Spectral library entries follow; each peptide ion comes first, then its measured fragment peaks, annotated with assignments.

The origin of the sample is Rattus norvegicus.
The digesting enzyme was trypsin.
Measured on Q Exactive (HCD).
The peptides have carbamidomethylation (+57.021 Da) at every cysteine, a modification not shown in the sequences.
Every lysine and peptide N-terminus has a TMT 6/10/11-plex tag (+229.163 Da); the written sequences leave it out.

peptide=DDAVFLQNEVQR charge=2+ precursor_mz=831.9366
460.223; 100 <b2>
230.170; 63 <cleaved tag>
777.398; 46 <b5>
630.329; 45 <b4>
1508.743; 44
175.119; 43 <y1>
731.377; 37
1203.653; 34 <y10>
473.328; 32
1507.749; 32
531.262; 28 <b3>
399.822; 26
1033.539; 23 <y8>
1318.673; 22 <y11>
345.197; 22 <b1>
399.848; 21
402.246; 18 <y3>
890.479; 18 <b6>
110.072; 17
399.781; 17
120.081; 15 <Imm-F>
886.469; 9 <y7>
1433.698; 9
286.151; 8 <y2-17>
376.275; 8
1018.535; 8 <b7>
573.310; 7
1490.712; 7
399.554; 7
400.103; 7
1261.618; 7 <b9>
674.354; 7
749.401; 6 <a5>
1132.608; 6 <y9>
822.926; 6 <precursor-18^2>
388.239; 6
862.480; 6
173.149; 6
343.160; 6 <int(NEV)>
602.335; 5 <a4>
1506.738; 5
399.718; 5
645.330; 5 <y5>
183.149; 5
273.212; 5
399.579; 5
1500.523; 5
1537.947; 4
799.983; 4
513.179; 4
655.342; 4
235.631; 4
631.318; 4
628.299; 4 <y5-17>
149.282; 4
362.856; 4
1315.682; 4
399.965; 4
343.539; 4
650.083; 4
433.135; 4
320.057; 4
1115.567; 4
303.050; 4
Confidence: 99%

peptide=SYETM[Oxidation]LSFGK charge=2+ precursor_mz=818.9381
786.932; 100 <precursor-64^2>
178.227; 92
230.170; 69 <cleaved tag>
609.307; 26 <b3>
433.297; 22 <y2>
710.355; 21 <b4>
1417.748; 18
837.500; 18
317.202; 18 <b1>
906.475; 17 <b6-64>
993.504; 16 <b7-64>
452.270; 16 <a2>
376.275; 15 <y1>
751.900; 15
667.397; 13 <y4>
580.363; 13 <y3>
780.482; 9 <y5>
964.565; 8 <y7-64>
793.394; 8 <b5-64>
863.515; 8 <y6-64>
289.206; 6 <a1>
969.529; 6
480.265; 6 <b2>
786.470; 6
523.306; 6
1414.734; 5
975.494; 5
173.149; 5
1343.701; 5
811.427; 5
1093.610; 4 <y8-64>
747.011; 4
484.565; 4
659.148; 4
110.071; 4
1023.835; 4
267.705; 4
699.346; 4
314.208; 4
120.080; 4 <Imm-F>
196.577; 4
182.621; 4
199.781; 4
173.540; 3
170.372; 3
206.896; 3
136.273; 3
136.118; 3
108.330; 3
103.441; 3
111.867; 3
115.549; 2
109.228; 2
107.424; 2
Confidence: 99%

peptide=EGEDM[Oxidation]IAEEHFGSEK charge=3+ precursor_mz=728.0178
649.371; 100 <y4>
796.439; 84 <y5>
110.071; 84 <Imm-H>
660.302; 49 <b4>
230.170; 38 <cleaved tag>
376.275; 34 <y1>
178.233; 33
743.339; 29 <b5-64>
178.223; 28
807.336; 26 <b5>
1185.545; 26 <b9-64>
856.424; 23 <b6-64>
592.351; 21 <y3>
1056.498; 19 <b8-64>
505.318; 18 <y2>
545.277; 16 <b3>
267.109; 15 <int(EH)>
920.423; 13 <b6>
927.462; 13 <b7-64>
1249.539; 13 <b9>
933.495; 12 <y6>
244.093; 12
732.444; 11
833.493; 11
221.103; 11
467.253; 11 <y6^2>
1057.515; 10
249.098; 7 <int(EH-18)>
828.427; 6
981.964; 5
359.212; 5 <b1>
428.717; 5
619.357; 4
201.087; 4 <int(AE)>
173.150; 4
1158.548; 4
1120.506; 4 <b8>
476.773; 4
1038.491; 4
496.266; 4
179.641; 4
414.719; 4
429.518; 4
507.416; 4
257.139; 4 <int(HF-28)>
382.519; 3
285.135; 3 <int(HF)>
182.058; 3
175.118; 3
287.738; 3
214.967; 3
102.055; 3 <Imm-E>
321.636; 3
331.127; 3
110.067; 3
172.850; 2
176.210; 2
115.717; 2
119.891; 2
137.931; 2
117.512; 2
135.774; 2
118.231; 2
103.320; 2
Confidence: 99%

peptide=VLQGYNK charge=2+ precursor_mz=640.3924
608.369; 100
230.170; 80 <cleaved tag>
329.238; 28 <b1>
1125.659; 27
268.164; 25
303.682; 22
376.276; 20 <y1>
530.349; 20
301.244; 18 <a1>
565.844; 16
710.403; 16 <y4>
1124.661; 16
951.545; 15 <y6>
570.381; 12 <b3>
442.322; 11 <b2>
838.462; 10 <y5>
353.214; 9
686.392; 9
173.150; 9
110.072; 9
1060.613; 9
169.133; 7
400.332; 6
631.883; 6 <precursor-17^2>
447.314; 6
528.337; 6
254.166; 6
175.119; 6
186.154; 5
490.320; 5 <y2>
606.358; 5
662.404; 5
685.390; 5
1108.648; 5
586.325; 5
1059.608; 5
339.219; 4
607.871; 4
1122.652; 4
301.208; 4
400.365; 4
1050.614; 4
1058.599; 4
821.436; 4 <y5-17>
473.294; 4 <y2-17>
627.405; 4 <b4>
733.444; 4
585.359; 4
790.468; 4 <b5>
549.861; 4
1000.600; 4
653.382; 4 <y3>
705.423; 4
573.327; 4
331.219; 2
188.159; 2
400.277; 2
400.390; 2
136.076; 2 <Imm-Y>
155.126; 2
120.081; 2
885.515; 2
409.758; 2
804.479; 2
Confidence: 99%